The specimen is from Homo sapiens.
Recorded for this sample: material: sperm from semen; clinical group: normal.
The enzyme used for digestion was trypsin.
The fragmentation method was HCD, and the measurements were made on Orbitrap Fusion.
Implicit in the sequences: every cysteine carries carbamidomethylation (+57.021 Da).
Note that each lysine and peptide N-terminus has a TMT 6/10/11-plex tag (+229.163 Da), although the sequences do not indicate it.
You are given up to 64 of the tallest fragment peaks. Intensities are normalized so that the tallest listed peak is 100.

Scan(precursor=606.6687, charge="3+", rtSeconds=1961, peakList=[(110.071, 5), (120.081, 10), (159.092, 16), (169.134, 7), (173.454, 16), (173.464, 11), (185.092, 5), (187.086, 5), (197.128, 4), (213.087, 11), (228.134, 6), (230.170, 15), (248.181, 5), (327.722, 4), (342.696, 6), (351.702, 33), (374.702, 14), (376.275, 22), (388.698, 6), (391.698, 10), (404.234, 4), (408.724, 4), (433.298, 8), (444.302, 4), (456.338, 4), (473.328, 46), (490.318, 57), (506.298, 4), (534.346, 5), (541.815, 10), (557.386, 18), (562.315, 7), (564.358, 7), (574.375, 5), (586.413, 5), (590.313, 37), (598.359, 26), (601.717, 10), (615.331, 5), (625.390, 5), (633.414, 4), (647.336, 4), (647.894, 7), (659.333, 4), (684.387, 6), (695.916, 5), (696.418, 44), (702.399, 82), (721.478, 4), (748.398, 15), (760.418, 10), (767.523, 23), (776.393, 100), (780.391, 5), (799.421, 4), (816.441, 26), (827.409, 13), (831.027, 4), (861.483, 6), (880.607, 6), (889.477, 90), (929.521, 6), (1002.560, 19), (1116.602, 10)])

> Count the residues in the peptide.
Residues: 12.

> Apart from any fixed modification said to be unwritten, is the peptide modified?
Modifications to report: none.

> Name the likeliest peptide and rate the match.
{"SSWWIINPDGGK": 0.99}

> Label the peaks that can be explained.
mz,ion
376.275,y1
433.298,y2
490.318,y3
702.399,y5
351.702,y5(2+)
816.441,y6
408.724,y6(2+)
929.521,y7
404.234,b2
590.313,b3
776.393,b4
889.477,b5
1002.560,b6
1116.602,b7
684.387,y5-18
342.696,y5-18(2+)
799.421,y6-17
562.315,a3
748.398,a4
861.483,a5
185.092,int. PD-28
213.087,int. PD
228.134,int. IN
159.092,immonium W
230.170,whole tag

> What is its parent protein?
Forkhead box protein O3 (FOXO3, O43524), residues 231 to 242.

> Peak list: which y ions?
y1, y2, y3, y5, y6 and y7.